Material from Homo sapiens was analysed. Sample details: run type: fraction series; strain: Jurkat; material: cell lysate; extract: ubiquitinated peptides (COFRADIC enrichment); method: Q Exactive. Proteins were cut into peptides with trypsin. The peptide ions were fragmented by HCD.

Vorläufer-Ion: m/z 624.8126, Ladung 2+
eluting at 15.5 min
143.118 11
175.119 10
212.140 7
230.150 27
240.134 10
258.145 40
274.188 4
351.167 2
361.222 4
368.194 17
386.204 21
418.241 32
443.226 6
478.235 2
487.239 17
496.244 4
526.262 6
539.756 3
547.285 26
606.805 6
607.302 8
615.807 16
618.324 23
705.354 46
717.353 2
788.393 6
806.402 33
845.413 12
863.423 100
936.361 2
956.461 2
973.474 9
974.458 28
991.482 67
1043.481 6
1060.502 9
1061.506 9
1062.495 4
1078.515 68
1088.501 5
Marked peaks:
m/z 175.119: y1+ +R
m/z 274.188: y2+ +V
m/z 361.222: y3+ +S
m/z 418.241: y4+ +G
m/z 547.285: y5+ +E
m/z 618.324: y6+ +A
m/z 705.354: y7+ +S
m/z 806.402: y8+ +T
m/z 863.423: y9+ +G
m/z 991.482: y10+ +Q
m/z 496.244: y10++
m/z 1078.515: y11+ +S
m/z 539.756: y11++
m/z 258.145: b2+ +[+42.0106]-KS
m/z 386.204: b3+ +Q
m/z 443.226: b4+ +G
m/z 788.393: y8-H2O+
m/z 845.413: y9-H2O+
m/z 973.474: y10-H2O+
m/z 974.458: y10-NH3+
m/z 487.239: y10-H2O++
m/z 1060.502: y11-H2O+
m/z 240.134: b2-H2O+
m/z 368.194: b3-H2O+
m/z 526.262: b5-H2O+
m/z 143.118: a1+
m/z 230.150: a2+
m/z 615.807: prec-H2O++
m/z 1061.506: y11-H2O+ 13C
Top hit: [+42.0106]-KSQGTSAEGSVR
Confidence: 55%
Other contenders: K[+42.0106]SQGTSAEGSVR, 45%
Protein match: Golgin subfamily A member 3 (GOLGA3, Q08378); Location: 106-117; Taxon: Homo sapiens